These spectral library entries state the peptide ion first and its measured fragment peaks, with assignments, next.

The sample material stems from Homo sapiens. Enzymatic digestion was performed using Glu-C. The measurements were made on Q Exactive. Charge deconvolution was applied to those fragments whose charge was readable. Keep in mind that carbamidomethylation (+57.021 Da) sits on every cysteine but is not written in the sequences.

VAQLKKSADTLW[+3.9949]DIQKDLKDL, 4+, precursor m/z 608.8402
- 171.113 | 37 = b2,
- 174.055 | 16,
- 186.087 | 21,
- 187.144 | 11,
- 200.103 | 28 = internal AQ,
- 201.123 | 33,
- 229.118 | 11 = y2-H2O,
- 231.097 | 18,
- 239.095 | 13,
- 242.150 | 13 = internal QL,
- 242.186 | 25 = internal LK,
- 243.109 | 15,
- 247.128 | 30 = y2,
- 249.108 | 100,
- 299.171 | 33 = b3,
- 355.069 | 37,
- 357.214 | 15 = y3-H2O,
- 375.223 | 31 = y3,
- 470.234 | 18,
- 485.307 | 12 = internal KDLK,
- 488.307 | 19 = y4,
- 587.744 | 17,
- 587.948 | 20,
- 588.148 | 20,
- 603.335 | 28 = y5,
- 663.344 | 10,
- 680.372 | 15,
- 713.379 | 11,
- 731.430 | 41 = y6,
- 744.426 | 11,
- 841.478 | 19 = y7-H2O,
- 842.469 | 49 = y7-NH3,
- 857.514 | 11,
- 859.490 | 31 = y7,
- 941.542 | 22 = b9,
- 967.554 | 15,
- 972.573 | 30 = y8,
- 1087.597 | 29 = y9,
- 1123.606 | 13,
- 1127.681 | 11 = a11,
- 1155.674 | 10 = b11,
- 1156.517 | 15,
- 1172.530 | 16,
- 1216.554 | 25,
- 1260.653 | 19 = y10-NH3,
- 1273.650 | 25,
- 1277.667 | 15 = y10,
- 1361.707 | 30,
- 1442.759 | 15 = b13-H2O,
- 1459.770 | 34,
- 1491.800 | 15 = y12,
- 1845.971 | 18,
- 1870.989 | 11,
- 1892.992 | 21 = y16,
- 2021.094 | 10 = y17,
- 2114.119 | 19,
- 2131.121 | 14,
- 2185.162 | 15,
- 2202.171 | 13,
- 2221.191 | 13,
- 2244.204 | 30 = y19-H2O,
- 2317.258 | 19,
- 2333.269 | 47 = y20,
- 2432.335 | 42 = p
Assignment confidence: fairly high